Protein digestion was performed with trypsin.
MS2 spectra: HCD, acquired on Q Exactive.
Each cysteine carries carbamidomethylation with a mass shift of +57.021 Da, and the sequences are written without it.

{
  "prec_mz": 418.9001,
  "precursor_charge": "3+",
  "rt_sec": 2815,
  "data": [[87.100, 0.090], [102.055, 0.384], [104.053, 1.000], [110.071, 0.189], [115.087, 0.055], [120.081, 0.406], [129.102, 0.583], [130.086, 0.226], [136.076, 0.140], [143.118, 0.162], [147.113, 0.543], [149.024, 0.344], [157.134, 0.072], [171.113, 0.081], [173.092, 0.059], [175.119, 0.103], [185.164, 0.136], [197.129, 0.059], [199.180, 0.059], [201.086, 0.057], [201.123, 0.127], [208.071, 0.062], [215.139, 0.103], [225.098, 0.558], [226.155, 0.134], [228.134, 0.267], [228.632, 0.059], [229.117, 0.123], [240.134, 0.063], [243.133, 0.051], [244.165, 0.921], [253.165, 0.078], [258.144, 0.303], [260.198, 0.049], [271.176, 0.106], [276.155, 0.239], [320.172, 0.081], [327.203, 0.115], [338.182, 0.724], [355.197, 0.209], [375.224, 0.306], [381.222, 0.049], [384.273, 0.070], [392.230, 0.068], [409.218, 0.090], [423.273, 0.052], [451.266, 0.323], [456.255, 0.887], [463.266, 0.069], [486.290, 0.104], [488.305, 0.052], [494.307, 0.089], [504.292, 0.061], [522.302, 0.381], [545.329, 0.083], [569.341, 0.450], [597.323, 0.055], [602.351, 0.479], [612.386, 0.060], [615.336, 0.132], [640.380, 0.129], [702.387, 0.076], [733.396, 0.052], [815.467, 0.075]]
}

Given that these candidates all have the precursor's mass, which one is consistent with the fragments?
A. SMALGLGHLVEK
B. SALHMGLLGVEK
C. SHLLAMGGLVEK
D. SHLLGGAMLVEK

SHLLAMGGLVEK, candidate C. For the b and y ions, the match counts are 4 for A, 5 for B, 11 for C and 7 for D.

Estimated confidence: almost certain
Fragment ions:
102.055 Imm-E
104.053 Imm-M
110.071 Imm-H
129.102 y1-H2O
130.086 y1-NH3
143.118 internal-GL-CO
147.113 y1
171.113 internal-GL
201.123 internal-VE-CO
225.098 b2
228.134 internal-GGL
229.117 internal-VE
258.144 y2-H2O
276.155 y2
320.172 b3-H2O
327.203 internal-GGLV
338.182 b3
375.224 y3
423.273 a4
451.266 b4
488.305 y4
494.307 a5
504.292 b5-H2O
522.302 b5
545.329 y5
602.351 y6
733.396 y7